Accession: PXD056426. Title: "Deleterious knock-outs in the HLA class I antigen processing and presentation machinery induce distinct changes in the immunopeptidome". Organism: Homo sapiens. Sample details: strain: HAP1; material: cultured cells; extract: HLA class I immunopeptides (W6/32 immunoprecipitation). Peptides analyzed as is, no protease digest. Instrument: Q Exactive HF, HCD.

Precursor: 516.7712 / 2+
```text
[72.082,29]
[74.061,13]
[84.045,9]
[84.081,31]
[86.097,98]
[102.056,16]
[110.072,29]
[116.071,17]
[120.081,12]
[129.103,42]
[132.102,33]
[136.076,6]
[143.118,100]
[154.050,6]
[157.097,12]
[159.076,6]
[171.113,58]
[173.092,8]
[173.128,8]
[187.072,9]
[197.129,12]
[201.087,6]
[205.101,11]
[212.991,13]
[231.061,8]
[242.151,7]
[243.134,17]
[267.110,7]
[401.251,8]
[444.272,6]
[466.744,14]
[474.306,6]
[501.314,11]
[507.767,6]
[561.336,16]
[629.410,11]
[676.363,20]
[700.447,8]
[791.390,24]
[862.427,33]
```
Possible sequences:
  GLADDSVRSL | high
PTMs: none
Molecular formula: C42H73N13O17
Share of listed intensity explained: 58%
Bonds covered: 6 of 9
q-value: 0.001
Order taken from the database: G1-L2, V7-S9
Labelled peaks: 132.10 (y1), 474.31 (y4), 561.34 (y5), 676.36 (y6), 791.39 (y7), 862.43 (y8), 171.11 (b2), 242.15 (b3), 143.12 (a2), 507.77 (precursor-H2O++), 159.08 (internal-AD-CO), 187.07 (internal-AD), 231.06 (internal-DD), 72.08 (imm. V), 86.10 (imm. L/I)